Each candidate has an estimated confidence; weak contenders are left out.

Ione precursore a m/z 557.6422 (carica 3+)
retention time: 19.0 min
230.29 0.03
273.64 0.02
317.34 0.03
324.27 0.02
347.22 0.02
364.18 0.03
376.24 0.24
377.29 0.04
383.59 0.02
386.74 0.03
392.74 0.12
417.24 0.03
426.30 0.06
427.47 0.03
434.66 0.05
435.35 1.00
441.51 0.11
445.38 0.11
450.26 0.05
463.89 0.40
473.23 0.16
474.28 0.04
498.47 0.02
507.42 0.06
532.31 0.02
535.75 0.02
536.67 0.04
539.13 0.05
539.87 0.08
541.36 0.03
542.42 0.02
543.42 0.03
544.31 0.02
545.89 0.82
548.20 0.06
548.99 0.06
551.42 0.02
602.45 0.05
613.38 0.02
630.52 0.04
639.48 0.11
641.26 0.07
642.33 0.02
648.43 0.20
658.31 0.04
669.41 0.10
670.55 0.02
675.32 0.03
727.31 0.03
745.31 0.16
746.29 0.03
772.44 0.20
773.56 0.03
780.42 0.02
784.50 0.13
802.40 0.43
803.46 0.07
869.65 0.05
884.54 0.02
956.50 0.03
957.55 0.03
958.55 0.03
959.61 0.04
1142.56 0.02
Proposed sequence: [+229.1629]-AAGDGGSGPPEK[+42.0106]K[+229.1629]
Confidence: near certain
Mods: a TMT 6/10/11-plex tag on the N-terminus, acetylation on K12 and a TMT 6/10/11-plex tag on K13
Formula: C66[13C]8H121N17[15N]2O24
Calculated monoisotopic mass: 1669.9041 Da
Precursor mass error: +0.4 ppm
Explained intensity: 57%
Bond coverage: 8 of 12
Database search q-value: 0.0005
Protein's organism: Homo sapiens
Order not fixed by the main ion series: A1-G5
Explained peaks:
y1 376.24
y2²⁺ 273.64
y3 675.32
y4 772.44
y4²⁺ 386.74
y5²⁺ 435.35
y6²⁺ 463.89
y7²⁺ 507.42
y8²⁺ 535.75
b6 658.31
b7 745.31
b8 802.40
b9²⁺ 450.26
b12²⁺ 648.43
b7-H2O 727.31
b7-H2O²⁺ 364.18
b8-H2O²⁺ 392.74
b9-H2O²⁺ 441.51
b12-H2O²⁺ 639.48
y1 isotope 377.29
b7 isotope 746.29
y4 isotope 773.56
b8 isotope 803.46

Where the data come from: Origin (species): Homo sapiens. Conditions of this sample: material: cells; health: high grade serous ovarian cancer; extract: acetyl-lysine peptide enrichment (acetylome); multiplexed conditions: cell line pairs (platinum-sensitive and resistant), carboplatin 8 h, 24 h or vehicle, plus bridge channel. Proteolysis was carried out with trypsin. Which instrument and fragmentation? Orbitrap Fusion and CID. Fragments were measured at unit resolution, so match them within 0.5 m/z.